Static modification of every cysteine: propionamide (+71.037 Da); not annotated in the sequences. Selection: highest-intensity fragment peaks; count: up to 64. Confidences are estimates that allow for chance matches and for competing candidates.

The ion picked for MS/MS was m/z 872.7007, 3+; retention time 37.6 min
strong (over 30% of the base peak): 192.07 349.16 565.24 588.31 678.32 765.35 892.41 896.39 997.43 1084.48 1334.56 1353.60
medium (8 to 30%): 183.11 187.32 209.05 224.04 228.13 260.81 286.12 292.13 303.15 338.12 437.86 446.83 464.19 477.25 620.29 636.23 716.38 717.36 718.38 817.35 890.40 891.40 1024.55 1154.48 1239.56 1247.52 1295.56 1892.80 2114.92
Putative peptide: CKNGQTNCYQSYSTMSITDCR, probability 0.99
Mods: only the fixed ones
Chemical formula: C104H166N32O39S4
Calculated monoisotopic mass: 2615.0873 Da
Matched intensity: 52%
Bond coverage: 13 of 20
From protein: Ribonuclease pancreatic (RNASE1, P61823)
Protein's organism: Bos taurus
Order not shown by the fragments: C1-K2, N3-N7, C8-Y9, C20-R21
Peak annotations:
ion	m/z
y2	349.16
y3	464.19
y4	565.24
y5	678.32
y6	765.35
y7	896.39
y8	997.43
y9	1084.48
y10	1247.52
y11	1334.56
b2	303.15
b7	817.35
b9	1154.48
b2-NH3	286.12
YQ internal	292.13
CY internal	338.12

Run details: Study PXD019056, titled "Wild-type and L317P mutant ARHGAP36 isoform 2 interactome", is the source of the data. Organism: Mus musculus. Enzymatic digestion was performed using trypsin.